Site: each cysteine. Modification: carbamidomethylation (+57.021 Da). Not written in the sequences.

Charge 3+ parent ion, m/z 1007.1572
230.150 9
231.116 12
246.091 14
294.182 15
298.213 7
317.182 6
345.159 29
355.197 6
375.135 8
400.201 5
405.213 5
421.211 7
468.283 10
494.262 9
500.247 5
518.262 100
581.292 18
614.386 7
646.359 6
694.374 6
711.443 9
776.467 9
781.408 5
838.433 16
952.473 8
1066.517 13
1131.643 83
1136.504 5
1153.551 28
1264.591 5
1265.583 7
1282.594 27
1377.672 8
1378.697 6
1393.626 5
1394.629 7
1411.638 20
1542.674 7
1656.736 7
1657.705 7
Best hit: KFNILGTNTKVM(ox)NMEESNNGSLSAEFK
Chance of being right: 95%
Could also be: KFNILGTNTKVMNM(ox)EESNNGSLSAEFK, probability 5%
Chemical formula: C128H207N35O45S2
From protein: Signal transducer and activator of transcription 3 (STAT3, P40763)
Residues: 383-409
Taxon: Homo sapiens
Residues whose order the peaks leave open: K1-M12, A24-E25, F26-K27
Peak identities (first sequence):
m/z 294.182: y2
m/z 375.135: int. NME
m/z 405.213: y3-H2O
m/z 494.262: y4
m/z 581.292: y5
m/z 694.374: y6
m/z 781.408: y7
m/z 838.433: y8
m/z 952.473: y9
m/z 1066.517: y10
m/z 1153.551: y11
m/z 1264.591: y12-H2O
m/z 1265.583: y12-H2O isotope
m/z 1282.594: y12
m/z 1393.626: y13-H2O
m/z 1394.629: y13-H2O isotope
m/z 1411.638: y13
m/z 1542.674: y14
m/z 1656.736: y15

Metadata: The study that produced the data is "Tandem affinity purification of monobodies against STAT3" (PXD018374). Sample from Homo sapiens. Tandem affinity purification of tagged monobodies against STAT3 from two human leukemia cell lines to test target specificity. Each lane of the SDS-PAGE gel was cut into 4 slices, giving 16 samples. The design is an affinity-enrichment experiment using two monobodies in Jurkat and K562 cells. Instrument = Q Exactive.